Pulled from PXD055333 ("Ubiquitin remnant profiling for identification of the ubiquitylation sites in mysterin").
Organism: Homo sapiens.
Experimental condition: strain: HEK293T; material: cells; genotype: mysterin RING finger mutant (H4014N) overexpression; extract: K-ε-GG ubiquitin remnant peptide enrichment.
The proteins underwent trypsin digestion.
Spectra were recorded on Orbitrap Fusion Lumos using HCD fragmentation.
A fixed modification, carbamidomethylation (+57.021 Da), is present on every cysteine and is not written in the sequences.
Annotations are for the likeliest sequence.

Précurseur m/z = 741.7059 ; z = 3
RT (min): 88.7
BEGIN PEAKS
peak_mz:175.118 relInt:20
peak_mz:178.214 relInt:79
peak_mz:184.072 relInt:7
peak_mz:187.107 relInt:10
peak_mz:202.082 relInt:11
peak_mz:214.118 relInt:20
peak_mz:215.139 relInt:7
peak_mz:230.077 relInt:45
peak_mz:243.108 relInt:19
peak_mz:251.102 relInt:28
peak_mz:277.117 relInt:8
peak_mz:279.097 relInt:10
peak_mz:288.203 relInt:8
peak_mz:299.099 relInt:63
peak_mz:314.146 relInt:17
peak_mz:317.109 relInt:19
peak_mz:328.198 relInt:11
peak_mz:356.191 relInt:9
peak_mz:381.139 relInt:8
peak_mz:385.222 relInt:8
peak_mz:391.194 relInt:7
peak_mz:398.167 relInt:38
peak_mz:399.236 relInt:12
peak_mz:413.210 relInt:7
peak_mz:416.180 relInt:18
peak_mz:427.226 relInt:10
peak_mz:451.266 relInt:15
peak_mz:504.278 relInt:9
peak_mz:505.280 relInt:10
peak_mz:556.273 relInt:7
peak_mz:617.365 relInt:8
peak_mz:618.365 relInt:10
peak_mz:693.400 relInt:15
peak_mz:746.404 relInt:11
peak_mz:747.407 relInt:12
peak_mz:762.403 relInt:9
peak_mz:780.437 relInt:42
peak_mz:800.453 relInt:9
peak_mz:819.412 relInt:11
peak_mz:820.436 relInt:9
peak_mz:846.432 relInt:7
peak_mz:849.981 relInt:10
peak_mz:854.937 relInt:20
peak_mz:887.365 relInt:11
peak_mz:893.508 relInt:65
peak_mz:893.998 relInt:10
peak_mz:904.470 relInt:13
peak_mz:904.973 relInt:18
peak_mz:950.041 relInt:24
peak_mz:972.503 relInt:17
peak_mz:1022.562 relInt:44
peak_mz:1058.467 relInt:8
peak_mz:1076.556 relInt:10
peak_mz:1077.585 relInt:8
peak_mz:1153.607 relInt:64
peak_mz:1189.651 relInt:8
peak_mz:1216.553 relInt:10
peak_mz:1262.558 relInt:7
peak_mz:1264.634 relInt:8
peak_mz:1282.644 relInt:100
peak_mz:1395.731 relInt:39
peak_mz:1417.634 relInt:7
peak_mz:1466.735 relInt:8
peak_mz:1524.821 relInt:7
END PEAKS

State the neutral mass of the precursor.
Applying (m/z − 1.00728) × 3 yields 2222.096 Da.

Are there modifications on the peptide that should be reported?
Modified: yes (a diglycine remnant of ubiquitin on K17).

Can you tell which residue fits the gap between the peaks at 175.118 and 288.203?
Measured gap 113.085 versus residue mass 113.084: a match to leucine or isoleucine (L/I).

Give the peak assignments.
y1 = 175.118, y2 = 288.203, y3 = 451.266, y4 = 693.400, y5 = 780.437, y7 = 1022.562, y8 = 1153.607, y9 = 1282.644, y10 = 1395.731, y12++ = 762.403, y14++ = 819.412, y15++ = 854.937, y16++ = 904.470, b2 = 230.077, b3 = 317.109, b4 = 416.180, y9-H2O = 1264.634, y15-NH3++ = 846.432, b3-H2O = 299.099, b4-H2O = 398.167, a2 = 202.082, SV internal = 187.107, AGGG internal = 243.108, y16++ isotope = 904.973

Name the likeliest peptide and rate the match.
NDSVVAGGGAIEMELSK[GG]YLR, secure

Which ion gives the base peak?
m/z 1282.644: y9, the last 9 residues (EMELSKYLR), charge 1+.

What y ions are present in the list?
y1, y2, y3, y4, y5, y7, y8, y9, y10, y12, y14, y15 and y16.

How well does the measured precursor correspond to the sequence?
Error -1.9 ppm vs. calculated m/z 741.7073.